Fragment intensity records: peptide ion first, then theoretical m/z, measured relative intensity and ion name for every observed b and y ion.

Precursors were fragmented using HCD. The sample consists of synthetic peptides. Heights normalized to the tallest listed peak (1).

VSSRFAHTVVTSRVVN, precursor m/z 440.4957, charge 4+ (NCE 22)
- 133.061/0.550 [y1]
- 187.108/0.020 [b2]
- 232.129/0.029 [y2]
- 296.156/0.029 [b8+++]
- 329.179/0.068 [b9+++]
- 338.193/0.038 [y6++]
- 362.201/0.023 [b10+++]
- 387.727/0.020 [y7++]
- 393.206/0.081 [b7++]
- 395.884/0.023 [b11+++]
- 430.241/0.031 [b4]
- 443.730/0.327 [b8++]
- 476.928/0.162 [b13+++]
- 487.299/0.032 [y4]
- 493.264/0.366 [b9++]
- 509.951/0.437 [b14+++]
- 524.958/0.049 [y14+++]
- 542.799/0.244 [b10++]
- 542.974/1.000 [b15+++]
- 553.969/0.298 [y15+++]
- 574.331/0.161 [y5]
- 593.322/0.040 [b11++]
- 648.346/0.020 [b6]
- 675.378/0.143 [y6]
- 764.423/0.089 [b14++]
- 774.447/0.064 [y7]
- 785.405/0.023 [b7]

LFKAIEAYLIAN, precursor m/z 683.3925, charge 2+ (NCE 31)
- 133.061/0.675 [y1]
- 204.098/0.735 [y2]
- 261.160/0.037 [b2]
- 317.182/0.086 [y3]
- 460.292/0.139 [b4]
- 468.763/0.082 [b8++]
- 525.305/0.051 [b9++]
- 573.376/0.143 [b5]
- 702.419/0.081 [b6]
- 773.456/0.333 [b7]
- 936.519/0.896 [b8]
- 1049.603/1.000 [b9]
- 1162.687/0.109 [b10]

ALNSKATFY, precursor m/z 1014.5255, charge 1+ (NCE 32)
- 185.128/0.311 [b2]
- 299.171/0.474 [b3]
- 329.150/0.056 [y2]
- 386.203/0.429 [b4]
- 514.298/0.305 [b5]
- 585.336/1.000 [b6]
- 629.329/0.215 [y5]
- 686.383/0.445 [b7]
- 716.361/0.129 [y6]
- 830.404/0.087 [y7]
- 833.452/0.291 [b8]

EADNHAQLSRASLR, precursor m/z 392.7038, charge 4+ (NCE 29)
- 175.119/0.168 [y1]
- 288.203/0.035 [y2]
- 345.206/0.122 [y6++]
- 380.220/0.366 [y10+++]
- 401.748/0.404 [y7++]
- 418.234/0.313 [y11+++]
- 456.576/1.000 [y12+++]
- 465.232/0.092 [b13+++]
- 465.778/0.203 [y8++]
- 480.255/0.409 [y13+++]
- 501.296/0.515 [y9++]
- 569.826/0.099 [y10++]